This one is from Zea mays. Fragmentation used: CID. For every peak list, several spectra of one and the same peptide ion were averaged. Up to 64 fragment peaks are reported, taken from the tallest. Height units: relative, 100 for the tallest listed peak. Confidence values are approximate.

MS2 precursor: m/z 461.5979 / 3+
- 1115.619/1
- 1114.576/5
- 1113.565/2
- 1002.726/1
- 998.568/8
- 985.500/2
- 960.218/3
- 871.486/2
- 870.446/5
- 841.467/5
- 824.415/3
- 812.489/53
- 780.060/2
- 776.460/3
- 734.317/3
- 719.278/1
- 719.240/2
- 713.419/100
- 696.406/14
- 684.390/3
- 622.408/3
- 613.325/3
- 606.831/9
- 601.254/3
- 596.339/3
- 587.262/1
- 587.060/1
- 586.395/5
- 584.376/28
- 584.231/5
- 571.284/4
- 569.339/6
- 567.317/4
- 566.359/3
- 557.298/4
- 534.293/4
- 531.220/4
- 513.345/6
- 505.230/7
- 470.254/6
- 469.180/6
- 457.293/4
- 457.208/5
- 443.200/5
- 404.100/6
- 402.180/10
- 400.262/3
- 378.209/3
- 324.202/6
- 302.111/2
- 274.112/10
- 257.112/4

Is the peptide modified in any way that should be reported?
No, none to report.

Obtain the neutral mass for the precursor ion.
1381.772 Da. Working: subtract the proton mass 1.00728 from the m/z, then multiply by 3.

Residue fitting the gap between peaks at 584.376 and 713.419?
The residue matching the gap of 129.043 is glutamate (E), residue mass 129.043.

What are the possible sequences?
GLVDWVEALRPK
Posterior probability: 99%
Other possibilities: none in contention

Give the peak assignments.
y6 at 713.419; y7 at 812.489; y5 at 584.376; y6-NH3 at 696.406; int DW-CO at 274.112; y10 2+ at 606.831; y8 at 998.568; y4 at 513.345; y9 2+ at 557.298; b5 at 571.284; y3 at 400.262; int DW at 302.111